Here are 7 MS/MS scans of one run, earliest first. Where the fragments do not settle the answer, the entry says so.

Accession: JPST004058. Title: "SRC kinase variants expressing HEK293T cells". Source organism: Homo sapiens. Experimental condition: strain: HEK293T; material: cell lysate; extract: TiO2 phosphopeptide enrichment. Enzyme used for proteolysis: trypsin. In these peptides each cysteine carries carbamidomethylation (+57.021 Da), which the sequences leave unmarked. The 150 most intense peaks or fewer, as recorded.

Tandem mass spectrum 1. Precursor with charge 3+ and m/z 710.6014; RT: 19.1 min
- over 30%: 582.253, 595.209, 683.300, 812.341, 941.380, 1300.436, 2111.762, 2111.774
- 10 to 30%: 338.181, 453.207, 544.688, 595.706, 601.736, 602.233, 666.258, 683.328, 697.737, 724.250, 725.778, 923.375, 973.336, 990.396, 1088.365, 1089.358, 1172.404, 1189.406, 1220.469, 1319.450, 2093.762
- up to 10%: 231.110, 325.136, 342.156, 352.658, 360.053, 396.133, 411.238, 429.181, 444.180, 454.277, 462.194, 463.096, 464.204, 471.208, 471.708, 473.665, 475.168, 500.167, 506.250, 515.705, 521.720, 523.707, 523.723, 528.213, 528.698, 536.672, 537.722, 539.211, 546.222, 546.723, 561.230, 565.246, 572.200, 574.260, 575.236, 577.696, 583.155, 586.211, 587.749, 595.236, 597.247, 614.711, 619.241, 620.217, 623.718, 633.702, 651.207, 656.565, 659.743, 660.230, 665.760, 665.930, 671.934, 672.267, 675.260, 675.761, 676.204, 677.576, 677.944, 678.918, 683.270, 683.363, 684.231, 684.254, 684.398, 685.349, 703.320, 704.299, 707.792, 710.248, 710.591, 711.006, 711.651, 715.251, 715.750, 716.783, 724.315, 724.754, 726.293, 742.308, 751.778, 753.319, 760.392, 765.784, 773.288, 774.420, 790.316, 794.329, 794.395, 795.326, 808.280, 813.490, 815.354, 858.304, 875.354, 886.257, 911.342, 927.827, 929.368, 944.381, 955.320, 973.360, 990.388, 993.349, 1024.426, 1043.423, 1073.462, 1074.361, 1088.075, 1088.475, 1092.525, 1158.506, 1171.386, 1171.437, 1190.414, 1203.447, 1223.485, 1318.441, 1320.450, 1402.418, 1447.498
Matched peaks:
y6	683.300
y6(2+)	342.156
y7	812.341
y8	941.380
y8(2+)	471.208
b8	858.304
b10	1074.361
b11	1189.406
b11(2+)	595.209
b12	1318.441
b13	1447.498
b13(2+)	724.250
y7-H2O	794.329
y8-H2O	923.375
y8-H2O(2+)	462.194
y11-H3PO4(2+)	587.749
b10-H2O(2+)	528.698
b11-H2O	1171.386
b11-NH3	1172.404
b11-H3PO4(2+)	546.222
b11-H2O(2+)	586.211
b12-H3PO4	1220.469
b12-H2O	1300.436
b12-NH3(2+)	651.207
b13-H3PO4(2+)	675.260
b13-H2O(2+)	715.251
b13-NH3(2+)	715.750
p-H3PO4(3+)	677.944
y8(2+) isotope	471.708
b11(2+) isotope	595.706
b13-H3PO4(2+) isotope	675.761
b13(2+) isotope	724.754
y7-H2O isotope	795.326
b11 isotope	1190.414
Top candidate: M(+15.99)AS(+79.97)GTASRSEDEES(+79.97)LAGQK - unlikely; else M(+15.99)ASGT(+79.97)ASRSEDEES(+79.97)LAGQK - unlikely; else M(+15.99)ASGTAS(+79.97)RSEDEES(+79.97)LAGQK - unlikely; else M(+15.99)ASGTASRS(+79.97)EDEES(+79.97)LAGQK - unlikely

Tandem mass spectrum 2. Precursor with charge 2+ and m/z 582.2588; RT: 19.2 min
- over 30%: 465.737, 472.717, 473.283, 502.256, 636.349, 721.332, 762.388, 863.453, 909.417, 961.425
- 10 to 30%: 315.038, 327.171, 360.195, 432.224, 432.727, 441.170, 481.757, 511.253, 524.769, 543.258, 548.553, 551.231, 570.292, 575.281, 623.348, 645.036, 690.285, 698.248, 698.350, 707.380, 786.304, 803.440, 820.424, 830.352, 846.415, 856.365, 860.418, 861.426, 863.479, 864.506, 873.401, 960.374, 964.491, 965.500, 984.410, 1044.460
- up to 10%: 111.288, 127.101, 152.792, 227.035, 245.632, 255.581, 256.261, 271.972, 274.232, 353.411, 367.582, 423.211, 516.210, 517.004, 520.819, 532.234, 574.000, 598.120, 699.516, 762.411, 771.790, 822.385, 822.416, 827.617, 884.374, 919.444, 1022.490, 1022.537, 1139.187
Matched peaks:
y3	360.195
y4	473.283
y5	636.349
y8	961.425
y7-H3PO4	762.388
y8-H3PO4	863.453
y8-H3PO4(2+)	432.224
y9-H3PO4	964.491
y9-H2O	1044.460
b7-H2O	786.304
y8-H3PO4(2+) isotope	432.727
y9-H3PO4 isotope	965.500
Top candidate: TTTGS(+79.97)YIANR - probable; else TTT(+79.97)GSYIANR - unlikely
Bonds covered: 4 of 9; Protein's organism: Homo sapiens

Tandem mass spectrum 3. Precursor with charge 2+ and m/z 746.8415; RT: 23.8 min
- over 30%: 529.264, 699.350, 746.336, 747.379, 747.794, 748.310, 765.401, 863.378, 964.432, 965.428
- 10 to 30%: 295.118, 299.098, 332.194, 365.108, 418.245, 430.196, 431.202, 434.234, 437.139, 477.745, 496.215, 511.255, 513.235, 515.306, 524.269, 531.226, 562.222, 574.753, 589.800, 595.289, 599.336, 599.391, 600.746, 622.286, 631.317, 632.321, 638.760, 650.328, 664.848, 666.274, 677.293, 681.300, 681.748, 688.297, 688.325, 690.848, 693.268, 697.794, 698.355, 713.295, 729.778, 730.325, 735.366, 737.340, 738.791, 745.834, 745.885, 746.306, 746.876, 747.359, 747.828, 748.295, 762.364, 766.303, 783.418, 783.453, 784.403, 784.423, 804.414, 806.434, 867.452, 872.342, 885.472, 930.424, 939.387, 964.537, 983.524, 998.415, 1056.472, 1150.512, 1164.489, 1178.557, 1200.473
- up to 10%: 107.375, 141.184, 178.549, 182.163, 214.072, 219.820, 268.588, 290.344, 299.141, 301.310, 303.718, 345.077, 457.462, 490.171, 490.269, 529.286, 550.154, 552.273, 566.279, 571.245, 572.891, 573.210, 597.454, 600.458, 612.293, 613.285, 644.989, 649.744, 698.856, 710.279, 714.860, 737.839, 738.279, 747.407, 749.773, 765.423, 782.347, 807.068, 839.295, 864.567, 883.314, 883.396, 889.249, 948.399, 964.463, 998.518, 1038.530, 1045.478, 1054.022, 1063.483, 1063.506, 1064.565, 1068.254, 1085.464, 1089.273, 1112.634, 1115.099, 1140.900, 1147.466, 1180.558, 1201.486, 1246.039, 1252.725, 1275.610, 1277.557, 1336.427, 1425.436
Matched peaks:
y5	599.336
y7	863.378
y8	964.432
y9	1063.483
y11(2+)	632.321
b4	430.196
b5	529.264
y7-H3PO4	765.401
y9-H2O	1045.478
y12-NH3(2+)	681.300
b3-H2O	299.098
b5-H2O	511.255
b6-H2O	612.293
b6-NH3	613.285
int. PS(+79.97)PQ	490.171
y8 isotope	965.428
Top candidate: NDSLVTPS(+79.97)PQQAR - likely; else NDSLVT(+79.97)PSPQQAR - unlikely
Protein's organism: Homo sapiens

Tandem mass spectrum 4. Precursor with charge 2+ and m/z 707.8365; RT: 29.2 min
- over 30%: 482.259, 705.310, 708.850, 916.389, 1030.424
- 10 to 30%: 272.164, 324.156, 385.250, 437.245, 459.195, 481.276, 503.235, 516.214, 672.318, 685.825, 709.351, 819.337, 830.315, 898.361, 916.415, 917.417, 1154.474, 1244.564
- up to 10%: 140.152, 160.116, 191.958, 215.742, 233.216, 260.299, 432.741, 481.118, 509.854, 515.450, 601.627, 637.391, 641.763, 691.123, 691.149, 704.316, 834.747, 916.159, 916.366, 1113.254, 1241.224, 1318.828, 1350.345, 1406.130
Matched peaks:
y3	503.235
y5	704.316
y6	819.337
y7	916.389
y8	1030.424
y10	1244.564
y11(2+)	672.318
b3	272.164
b4	385.250
y7-H2O	898.361
b5-H2O	481.276
b5-NH3	482.259
Top candidate: AVTLNPDNSY(+79.97)IK - confident
Bonds covered: 8 of 11; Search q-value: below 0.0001; Protein's organism: Homo sapiens

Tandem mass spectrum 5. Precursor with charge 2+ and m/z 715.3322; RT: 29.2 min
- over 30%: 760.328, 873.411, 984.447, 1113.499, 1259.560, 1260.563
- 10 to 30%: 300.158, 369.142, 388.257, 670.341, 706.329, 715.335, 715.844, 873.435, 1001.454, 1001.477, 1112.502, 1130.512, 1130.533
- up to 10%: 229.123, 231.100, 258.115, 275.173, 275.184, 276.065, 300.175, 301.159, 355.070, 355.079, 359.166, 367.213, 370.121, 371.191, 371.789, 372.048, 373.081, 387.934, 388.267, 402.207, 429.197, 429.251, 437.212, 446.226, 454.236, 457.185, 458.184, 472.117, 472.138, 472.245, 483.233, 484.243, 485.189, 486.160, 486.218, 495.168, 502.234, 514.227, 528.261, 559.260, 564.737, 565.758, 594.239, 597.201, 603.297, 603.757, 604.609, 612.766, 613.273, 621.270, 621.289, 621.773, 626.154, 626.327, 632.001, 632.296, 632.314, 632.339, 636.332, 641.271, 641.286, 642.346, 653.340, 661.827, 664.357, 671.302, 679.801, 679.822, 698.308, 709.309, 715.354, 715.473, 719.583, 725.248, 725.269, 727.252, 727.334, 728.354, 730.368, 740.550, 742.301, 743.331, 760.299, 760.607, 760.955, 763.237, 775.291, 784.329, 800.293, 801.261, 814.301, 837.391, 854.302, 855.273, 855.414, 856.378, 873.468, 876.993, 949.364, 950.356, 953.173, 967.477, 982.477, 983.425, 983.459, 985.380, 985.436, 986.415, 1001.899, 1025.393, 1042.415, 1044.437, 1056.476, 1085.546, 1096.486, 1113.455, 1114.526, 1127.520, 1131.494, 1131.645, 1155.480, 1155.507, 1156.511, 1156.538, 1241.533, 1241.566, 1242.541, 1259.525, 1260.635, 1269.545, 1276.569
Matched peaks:
y2	275.173
y3	388.257
y5	760.328
y6	873.411
y6(2+)	437.212
y7	1001.477
y8	1130.512
y8(2+)	565.758
y9	1259.560
y10(2+)	679.822
b3	300.158
b4	429.197
b6	670.341
b8	1042.415
b9	1155.507
y4-H2O	613.273
y6-H2O	855.414
y6-NH3	856.378
y7-H2O	983.459
y7-NH3	984.447
y8-H2O	1112.502
y8-NH3	1113.499
y9-H2O	1241.566
y9-NH3	1242.541
y9-H2O(2+)	621.270
y9-NH3(2+)	621.773
y10-NH3(2+)	671.302
b8-NH3	1025.393
a6	642.346
p-H2O(2+)	706.329
p(2+)	715.335
int. EY(+79.97)-H2O	355.070
int. EQI	371.191
int. EY(+79.97)	373.081
int. VEEQ	486.218
b3 isotope	301.159
b9 isotope	1156.511
y9 isotope	1260.563
Top candidate: AVEEQIEY(+79.97)LQK - confident
Bonds covered: 8 of 10; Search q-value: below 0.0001; Protein's organism: Homo sapiens

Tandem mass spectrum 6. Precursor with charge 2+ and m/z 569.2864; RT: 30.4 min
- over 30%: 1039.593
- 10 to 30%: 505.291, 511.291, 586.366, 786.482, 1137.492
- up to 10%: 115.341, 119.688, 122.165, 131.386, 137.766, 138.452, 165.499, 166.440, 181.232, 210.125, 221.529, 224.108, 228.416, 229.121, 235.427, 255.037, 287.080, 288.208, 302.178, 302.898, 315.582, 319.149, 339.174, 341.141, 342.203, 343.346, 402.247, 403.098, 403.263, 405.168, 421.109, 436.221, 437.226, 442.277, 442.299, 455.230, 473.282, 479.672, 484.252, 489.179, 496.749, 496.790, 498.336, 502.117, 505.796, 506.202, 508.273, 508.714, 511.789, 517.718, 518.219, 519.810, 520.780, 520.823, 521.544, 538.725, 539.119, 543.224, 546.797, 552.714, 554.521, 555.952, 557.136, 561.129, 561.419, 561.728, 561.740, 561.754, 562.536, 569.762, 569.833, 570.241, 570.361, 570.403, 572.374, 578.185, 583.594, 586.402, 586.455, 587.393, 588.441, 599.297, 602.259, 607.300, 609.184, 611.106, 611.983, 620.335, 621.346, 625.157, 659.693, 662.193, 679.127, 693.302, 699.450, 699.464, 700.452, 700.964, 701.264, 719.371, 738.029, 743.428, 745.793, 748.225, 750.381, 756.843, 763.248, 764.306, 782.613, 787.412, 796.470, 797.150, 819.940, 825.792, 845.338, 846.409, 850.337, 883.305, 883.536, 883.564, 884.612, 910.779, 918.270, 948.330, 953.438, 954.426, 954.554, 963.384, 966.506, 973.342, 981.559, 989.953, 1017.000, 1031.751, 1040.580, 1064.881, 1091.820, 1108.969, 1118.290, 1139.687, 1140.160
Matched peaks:
y3	402.247
y4	473.282
y5	586.366
y6	699.450
y7	786.482
y8	883.536
b2	255.037
b4-H3PO4	341.141
b4-H2O	421.109
y6 isotope	700.452
Top candidate: SS(+79.97)PSILAVQR - possible; else S(+79.97)SPSILAVQR - unlikely
Protein's organism: Homo sapiens

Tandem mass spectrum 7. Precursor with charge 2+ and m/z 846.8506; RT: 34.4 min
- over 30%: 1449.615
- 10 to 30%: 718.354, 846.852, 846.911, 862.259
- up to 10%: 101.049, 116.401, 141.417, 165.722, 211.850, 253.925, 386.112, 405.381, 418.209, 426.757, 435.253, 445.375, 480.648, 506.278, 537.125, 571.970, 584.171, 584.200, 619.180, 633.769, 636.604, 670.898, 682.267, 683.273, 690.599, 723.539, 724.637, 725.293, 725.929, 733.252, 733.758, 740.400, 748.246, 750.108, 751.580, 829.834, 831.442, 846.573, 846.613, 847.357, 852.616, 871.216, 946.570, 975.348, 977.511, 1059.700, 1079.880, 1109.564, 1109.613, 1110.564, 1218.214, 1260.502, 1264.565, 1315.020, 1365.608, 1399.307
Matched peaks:
y4	506.278
y6	718.354
y7	831.442
y11	1449.615
b4	584.171
b6	862.259
b7	975.348
y3-NH3	418.209
p(2+)	846.852
int. PY(+79.97)YD	619.180
p(2+) isotope	847.357
Top candidate: DQPY(+79.97)YDIPDAPYR - likely; else DQPYY(+79.97)DIPDAPYR - unlikely
Protein's organism: Homo sapiens